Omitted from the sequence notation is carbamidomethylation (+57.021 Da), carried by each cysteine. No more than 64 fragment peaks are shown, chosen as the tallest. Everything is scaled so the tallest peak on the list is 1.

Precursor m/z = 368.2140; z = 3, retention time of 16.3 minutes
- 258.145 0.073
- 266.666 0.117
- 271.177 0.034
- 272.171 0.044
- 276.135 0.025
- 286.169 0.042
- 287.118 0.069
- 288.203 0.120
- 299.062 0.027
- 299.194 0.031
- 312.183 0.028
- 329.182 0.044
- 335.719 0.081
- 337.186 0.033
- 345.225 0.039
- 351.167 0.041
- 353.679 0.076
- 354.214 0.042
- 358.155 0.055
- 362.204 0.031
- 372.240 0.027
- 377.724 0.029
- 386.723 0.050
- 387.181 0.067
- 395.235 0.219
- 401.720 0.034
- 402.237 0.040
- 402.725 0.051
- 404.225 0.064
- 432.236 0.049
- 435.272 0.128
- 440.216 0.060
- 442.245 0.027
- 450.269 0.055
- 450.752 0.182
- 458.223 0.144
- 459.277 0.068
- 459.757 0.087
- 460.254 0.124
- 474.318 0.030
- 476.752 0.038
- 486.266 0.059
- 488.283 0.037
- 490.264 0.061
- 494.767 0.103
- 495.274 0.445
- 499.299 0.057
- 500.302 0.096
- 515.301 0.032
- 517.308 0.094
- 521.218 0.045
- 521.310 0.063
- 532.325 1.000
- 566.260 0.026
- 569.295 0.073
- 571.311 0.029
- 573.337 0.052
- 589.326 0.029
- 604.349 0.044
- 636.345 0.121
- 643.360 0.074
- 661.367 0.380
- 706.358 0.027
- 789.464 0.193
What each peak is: 258.145 [EK internal], 266.666 [y4++], 271.177 [y2-NH3+], 288.203 [y2+], 329.182 [AEK internal], 386.723 [y6-NH3++], 395.235 [y6++], 435.272 [y3+], 450.752 [y7-H2O++], 458.223 [AEKE internal], 459.757 [y7++], 486.266 [y8-H2O++], 495.274 [y8++], 515.301 [y4-NH3+], 532.325 [y4+], 571.311 [b5+], 643.360 [y5-H2O+], 661.367 [y5+], 789.464 [y6+]
Ranking:
* LAEKEPFIR: confident, 99%
Elemental formula: C51H83N13O14 | Mass error: +1.7 ppm | Bond coverage: 7 of 8 | From protein: Cytochrome P450 family protein (MXAN_4919, Q1D2P8) | Location: 120-128

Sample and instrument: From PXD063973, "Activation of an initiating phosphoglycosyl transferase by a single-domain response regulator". This sample is of Myxococcus xanthus DK 1622 origin. Sample details: strain: DK1622 background; material: cells. Protease used: trypsin. The measurements used Orbitrap Exploris 480 as the mass spectrometer and HCD for fragmentation.